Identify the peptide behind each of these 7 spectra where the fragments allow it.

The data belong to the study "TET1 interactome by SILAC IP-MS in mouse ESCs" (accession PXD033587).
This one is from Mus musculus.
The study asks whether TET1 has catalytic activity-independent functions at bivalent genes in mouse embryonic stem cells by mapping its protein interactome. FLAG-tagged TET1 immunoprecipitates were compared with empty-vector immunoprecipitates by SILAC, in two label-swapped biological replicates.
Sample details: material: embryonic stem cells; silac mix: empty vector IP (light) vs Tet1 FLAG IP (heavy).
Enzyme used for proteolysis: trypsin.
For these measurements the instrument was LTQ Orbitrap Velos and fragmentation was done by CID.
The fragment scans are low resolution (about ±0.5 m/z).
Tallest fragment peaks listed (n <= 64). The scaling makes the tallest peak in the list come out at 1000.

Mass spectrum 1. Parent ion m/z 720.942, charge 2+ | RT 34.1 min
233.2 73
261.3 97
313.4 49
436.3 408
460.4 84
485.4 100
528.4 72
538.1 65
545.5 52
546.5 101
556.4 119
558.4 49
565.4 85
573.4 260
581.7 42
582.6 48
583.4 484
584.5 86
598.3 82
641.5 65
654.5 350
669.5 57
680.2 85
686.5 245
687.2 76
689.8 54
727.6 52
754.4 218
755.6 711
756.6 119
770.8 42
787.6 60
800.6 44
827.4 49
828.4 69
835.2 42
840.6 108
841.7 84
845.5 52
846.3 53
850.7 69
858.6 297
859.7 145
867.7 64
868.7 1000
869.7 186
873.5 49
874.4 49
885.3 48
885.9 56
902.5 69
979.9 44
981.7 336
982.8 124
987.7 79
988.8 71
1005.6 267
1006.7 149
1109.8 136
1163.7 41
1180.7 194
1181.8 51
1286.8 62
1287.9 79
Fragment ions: y4 at 436.3, y5 +F at 583.4, y6 +A at 654.5, y7 +T at 755.6, y8 +L at 868.7, y9 +I at 981.7, y10 +Q at 1109.8, y11 +A at 1180.7, b2 +FL at 261.3, b4 +AQ at 460.4, b5 +I at 573.4, b6 +L at 686.5, b7 +T at 787.6, b8 +A at 858.6, b9 +F at 1005.6, b12 +PAL at 1286.8, y5-H2O at 565.4, y8-H2O at 850.7, y10-H2O^2 at 546.5, y11-NH3 at 1163.7, b5-NH3 at 556.4, b6-NH3 at 669.5, b8-H2O at 840.6, b9-H2O at 987.7, a2 at 233.2, a5 at 545.5, y5 M+1 at 584.5, y7 M+1 at 756.6, b8 M+1 at 859.7, y8 M+1 at 869.7, y9 M+1 at 982.8, b9 M+1 at 1006.7, y11 M+1 at 1181.8
Best match: FLAQILTAFPALK(+8) [0.99]
Chemical formula: C65[13C]6H113N13[15N]2O16
Intensity explained: 77%
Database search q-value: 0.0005
Protein match: Gem (Nuclear organelle) associated protein 4 (Gemin4, Q6P6L6)
Position in protein: 577-589

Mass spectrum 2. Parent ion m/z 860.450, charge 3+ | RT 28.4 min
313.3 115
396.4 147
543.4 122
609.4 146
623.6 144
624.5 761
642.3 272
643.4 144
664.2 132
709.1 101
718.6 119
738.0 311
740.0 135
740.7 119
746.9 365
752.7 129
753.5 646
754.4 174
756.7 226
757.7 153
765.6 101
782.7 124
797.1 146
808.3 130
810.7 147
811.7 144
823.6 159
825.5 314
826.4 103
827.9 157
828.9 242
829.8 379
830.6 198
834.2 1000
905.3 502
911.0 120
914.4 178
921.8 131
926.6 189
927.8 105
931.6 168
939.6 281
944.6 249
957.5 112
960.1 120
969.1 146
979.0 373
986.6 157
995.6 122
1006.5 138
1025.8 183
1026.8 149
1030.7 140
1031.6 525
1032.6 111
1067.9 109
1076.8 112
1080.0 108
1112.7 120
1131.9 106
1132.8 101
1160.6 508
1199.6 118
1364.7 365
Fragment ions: y2 +QR(+10) at 313.3, y5 +PVD at 624.5, y6 +E at 753.5, y8 +SV at 939.6, y21^2 at 1131.9, b5 at 543.4, b9 at 926.6, b10 +V at 1025.8, b11 +S at 1112.7, b18^2 at 914.4, b21^2 +EPV at 1076.8, b18-H2O^2 at 905.3, b21-H2O^2 at 1067.9, y6 M+1 at 754.4, b9 M+1 at 927.8, b10 M+1 at 1026.8
Best match: AVFPQNGLVVSSVDVQSVEPVDQR(+10) [0.99]
Chemical formula: C106[13C]6H181N27[15N]4O38
Intensity explained: 28%
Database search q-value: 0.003
Protein match: Major vault protein (Mvp, Q9EQK5)
Position in protein: 626-649

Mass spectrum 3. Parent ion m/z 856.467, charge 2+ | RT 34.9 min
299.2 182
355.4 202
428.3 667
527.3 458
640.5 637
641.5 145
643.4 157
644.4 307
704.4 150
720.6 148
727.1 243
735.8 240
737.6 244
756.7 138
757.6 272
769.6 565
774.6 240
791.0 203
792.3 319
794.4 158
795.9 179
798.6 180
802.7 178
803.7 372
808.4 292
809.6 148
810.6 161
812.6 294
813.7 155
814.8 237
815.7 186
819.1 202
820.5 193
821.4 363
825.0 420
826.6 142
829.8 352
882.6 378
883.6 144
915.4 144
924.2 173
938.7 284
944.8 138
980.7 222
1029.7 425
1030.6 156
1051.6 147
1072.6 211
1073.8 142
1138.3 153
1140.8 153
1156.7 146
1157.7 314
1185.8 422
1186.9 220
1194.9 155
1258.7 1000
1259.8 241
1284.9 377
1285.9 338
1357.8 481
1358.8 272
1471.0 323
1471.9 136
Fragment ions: y2 +NR(+10) at 299.2, y3 +E at 428.3, y4 +V at 527.3, y5 +L at 640.5, y6 +E at 769.6, y7 +L at 882.6, y8 +M(ox) at 1029.7, y9 +Q at 1157.7, y10 +T at 1258.7, y11 +V at 1357.8, y12 +I at 1471.0, b3 +IQI at 355.4, b9 at 1072.6, b10 +L at 1185.8, b11 +V at 1284.9, b7-H2O at 812.6, y5 M+1 at 641.5, b7-H2O M+1 at 813.7, y7 M+1 at 883.6, y8 M+1 at 1030.6, b9 M+1 at 1073.8, b10 M+1 at 1186.9, y10 M+1 at 1259.8, b11 M+1 at 1285.9, y11 M+1 at 1358.8, y12 M+1 at 1471.9
Best match: IQIVTQM(ox)LELVENR(+10) [0.99]
Chemical formula: C67[13C]6H128N16[15N]4O24S
Intensity explained: 52%
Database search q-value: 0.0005
Protein match: Inhibitor of growth protein 2 (Ing2, Q9ESK4)
Position in protein: 102-115

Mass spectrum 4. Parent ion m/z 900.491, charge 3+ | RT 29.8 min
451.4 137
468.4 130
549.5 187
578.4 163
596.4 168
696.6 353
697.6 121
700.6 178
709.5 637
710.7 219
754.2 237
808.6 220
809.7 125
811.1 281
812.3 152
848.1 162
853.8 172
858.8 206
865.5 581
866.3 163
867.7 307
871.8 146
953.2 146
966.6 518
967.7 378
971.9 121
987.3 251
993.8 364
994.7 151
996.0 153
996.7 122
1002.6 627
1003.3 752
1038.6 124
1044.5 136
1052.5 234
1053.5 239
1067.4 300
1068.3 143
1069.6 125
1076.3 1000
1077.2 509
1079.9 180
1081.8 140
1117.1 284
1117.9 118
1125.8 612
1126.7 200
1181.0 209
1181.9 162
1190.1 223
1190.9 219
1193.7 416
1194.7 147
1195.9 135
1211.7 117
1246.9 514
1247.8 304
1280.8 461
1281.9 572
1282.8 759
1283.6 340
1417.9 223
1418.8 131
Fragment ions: y4 at 468.4, y5 +Q at 596.4, y6 +L at 709.5, y7 +V at 808.6, y9 +AS at 966.6, y10 +L at 1079.9, y11 +N at 1193.7, y12 +S at 1280.8, y13 +H at 1417.9, y19^2 at 1002.6, y20^2 +F at 1076.3, y21^2 +V at 1125.8, y22^2 +E at 1190.1, y23^2 +L at 1246.9, b5 at 549.5, b6 +F at 696.6, b11 at 1211.7, b14^2 +AHS at 754.2, b15^2 +N at 811.1, b16^2 +L at 867.7, b19^2 +ASV at 996.0, b22^2 +LQQ at 1181.0, y5-H2O at 578.4, y13-H2O^2 at 700.6, b16-H2O^2 at 858.8, b19-H2O^2 at 987.3, b6 M+1 at 697.6, y7 M+1 at 809.7, y9 M+1 at 967.7, y13 M+1 at 1418.8
Best match: K(+8)ALEVFPEFAAAHSNLASVLQQQGK(+8) [0.99]
Chemical formula: C109[13C]12H191N29[15N]4O36
Intensity explained: 52%
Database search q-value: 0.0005
Protein match: UDP-N-acetylglucosamine--peptide N-acetylglucosaminyltransferase 110 kDa subunit (Ogt, Q8CGY8)
Position in protein: 352-376

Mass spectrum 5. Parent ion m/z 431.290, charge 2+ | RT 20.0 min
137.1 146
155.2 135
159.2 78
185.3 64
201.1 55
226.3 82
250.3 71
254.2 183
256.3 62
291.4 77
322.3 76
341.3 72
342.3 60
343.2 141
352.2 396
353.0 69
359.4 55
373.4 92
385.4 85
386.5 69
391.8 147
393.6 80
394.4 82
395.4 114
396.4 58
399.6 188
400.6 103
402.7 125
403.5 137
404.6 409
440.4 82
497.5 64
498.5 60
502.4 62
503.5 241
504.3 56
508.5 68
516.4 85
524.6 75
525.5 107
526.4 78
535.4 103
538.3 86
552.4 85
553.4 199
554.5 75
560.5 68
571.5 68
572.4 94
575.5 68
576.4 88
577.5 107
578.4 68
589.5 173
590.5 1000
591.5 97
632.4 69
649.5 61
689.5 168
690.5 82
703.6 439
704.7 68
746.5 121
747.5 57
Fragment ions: y1 +K(+8) at 155.2, y2 +K(+8) at 291.4, y3 +L at 404.6, y4 +V at 503.5, y5 +S at 590.5, y6 +L at 703.6, y6^2 at 352.2, b2 +GT at 159.2, b4 +LS at 359.4, b6 +VL at 571.5, y1-H2O at 137.1, y5-H2O at 572.4, b3-H2O at 254.2, b4-H2O at 341.3, b5-H2O at 440.4, b6-H2O at 553.4, b7-H2O at 689.5, y4 M+1 at 504.3, b6-H2O M+1 at 554.5, y5 M+1 at 591.5, y6 M+1 at 704.7
Best match: GTLSVLK(+8)K(+8) [0.99]
Chemical formula: C26[13C]12H72N6[15N]4O11
Intensity explained: 52%
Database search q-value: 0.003
Protein match: LIM domain and actin-binding protein 1 (Lima1, Q9ERG0)
Position in protein: 67-74

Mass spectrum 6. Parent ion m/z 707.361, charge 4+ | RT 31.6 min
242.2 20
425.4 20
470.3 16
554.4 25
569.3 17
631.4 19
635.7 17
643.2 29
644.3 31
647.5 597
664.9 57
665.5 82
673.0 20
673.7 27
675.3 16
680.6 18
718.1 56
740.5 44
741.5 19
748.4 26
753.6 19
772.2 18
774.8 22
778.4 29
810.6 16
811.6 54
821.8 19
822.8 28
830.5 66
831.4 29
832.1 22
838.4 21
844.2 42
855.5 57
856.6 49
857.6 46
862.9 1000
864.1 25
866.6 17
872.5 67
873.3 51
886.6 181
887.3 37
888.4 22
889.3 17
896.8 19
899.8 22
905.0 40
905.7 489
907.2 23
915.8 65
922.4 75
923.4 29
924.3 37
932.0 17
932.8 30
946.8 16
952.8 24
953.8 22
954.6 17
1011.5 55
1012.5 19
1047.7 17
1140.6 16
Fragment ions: y3 +HIR at 425.4, y4 +E at 554.4, y5 +W at 740.5, y6 +D at 855.5, y8 +GV at 1011.5, y15^2 at 952.8, y22^3 at 886.6, b3 +IGA at 242.2, b15^2 at 844.2, y5 M+1 at 741.5, y8 M+1 at 1012.5
Best match: IGAPGVE(cam)EIKNNLFFEGVDWEHIR [0.25] / IGAPGVEE(cam)IKNNLFFEGVDWEHIR [0.25] / (cam)-IGAPGVEEIKNNLFFEGVDWEHIR [0.20] / IGAPGVEEIK(cam)NNLFFEGVDWEHIR [0.05] / something unlisted [0.25]

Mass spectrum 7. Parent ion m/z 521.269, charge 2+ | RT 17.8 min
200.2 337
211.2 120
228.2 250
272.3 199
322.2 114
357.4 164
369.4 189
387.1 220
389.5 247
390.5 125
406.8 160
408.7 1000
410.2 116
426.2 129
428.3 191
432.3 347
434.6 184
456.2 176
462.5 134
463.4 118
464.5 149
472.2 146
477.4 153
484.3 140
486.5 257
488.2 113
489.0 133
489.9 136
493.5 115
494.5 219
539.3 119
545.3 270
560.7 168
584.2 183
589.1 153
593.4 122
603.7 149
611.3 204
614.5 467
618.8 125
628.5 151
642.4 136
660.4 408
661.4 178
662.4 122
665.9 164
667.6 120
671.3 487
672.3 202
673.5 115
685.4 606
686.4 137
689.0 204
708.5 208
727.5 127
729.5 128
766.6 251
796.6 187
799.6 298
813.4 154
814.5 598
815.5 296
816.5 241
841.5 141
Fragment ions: y2 +SR(+10) at 272.3, y3 +D at 387.1, y5 +VQ at 614.5, y6 +A at 685.4, y7 +E at 814.5, y8^2 +L at 464.5, b2 +NL at 228.2, b3 +E at 357.4, b4 +A at 428.3, b2-NH3 at 211.2, b4-H2O at 410.2, a2 at 200.2, y6 M+1 at 686.4, y7 M+1 at 815.5
Best match: NLEAVQDSR(+10) [0.98]
Chemical formula: C35[13C]6H70N10[15N]4O17
Intensity explained: 28%
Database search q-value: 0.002